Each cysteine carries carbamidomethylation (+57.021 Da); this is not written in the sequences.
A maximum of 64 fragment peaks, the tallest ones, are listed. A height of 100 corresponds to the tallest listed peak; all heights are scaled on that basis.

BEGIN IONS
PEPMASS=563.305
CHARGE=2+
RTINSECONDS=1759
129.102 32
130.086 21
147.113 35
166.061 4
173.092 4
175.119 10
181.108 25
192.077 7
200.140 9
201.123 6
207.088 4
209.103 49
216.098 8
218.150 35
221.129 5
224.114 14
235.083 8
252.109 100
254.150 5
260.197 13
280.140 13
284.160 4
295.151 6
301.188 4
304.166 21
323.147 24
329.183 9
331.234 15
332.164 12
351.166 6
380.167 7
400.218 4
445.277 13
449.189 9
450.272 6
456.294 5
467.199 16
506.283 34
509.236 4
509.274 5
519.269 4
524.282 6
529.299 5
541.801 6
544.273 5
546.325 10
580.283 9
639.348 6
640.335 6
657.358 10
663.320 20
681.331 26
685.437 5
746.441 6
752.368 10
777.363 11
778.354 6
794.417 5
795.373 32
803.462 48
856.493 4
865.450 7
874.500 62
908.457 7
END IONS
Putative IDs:
  [Carbamyl]-AHAGSLTNLAK (99%)
Elemental formula: C47H80N16O16
Explained intensity: 79%
Species: Homo sapiens
Residues the ladder does not order: none
Peak annotations:
y1: 147.113
y2: 218.150
y3: 331.234
y4: 445.277
y5: 546.325
y7: 746.441
y8: 803.462
y9: 874.500
y10++: 506.283
b2: 252.109
b3: 323.147
b4: 380.167
b5: 467.199
b6: 580.283
b7: 681.331
b8: 795.373
b9: 908.457
y1-H2O: 129.102
y1-NH3: 130.086
y2-H2O: 200.140
y2-NH3: 201.123
y5-NH3: 529.299
y9-H2O: 856.493
b5-H2O: 449.189
b7-H2O: 663.320
b7-H2O++: 332.164
b8-H2O: 777.363
b8-NH3: 778.354
a2: 224.114
a3: 295.151
int(HA-CO): 181.108
int(HA): 209.103
int(TN): 216.098
int(LTN): 329.183
int(TNLA): 400.218

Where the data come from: The material is from Homo sapiens. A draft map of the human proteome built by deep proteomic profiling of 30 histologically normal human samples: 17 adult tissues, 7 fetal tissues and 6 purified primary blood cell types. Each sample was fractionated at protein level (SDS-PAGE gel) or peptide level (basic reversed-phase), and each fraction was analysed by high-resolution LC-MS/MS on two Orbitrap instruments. Ion dissociation was performed by HCD.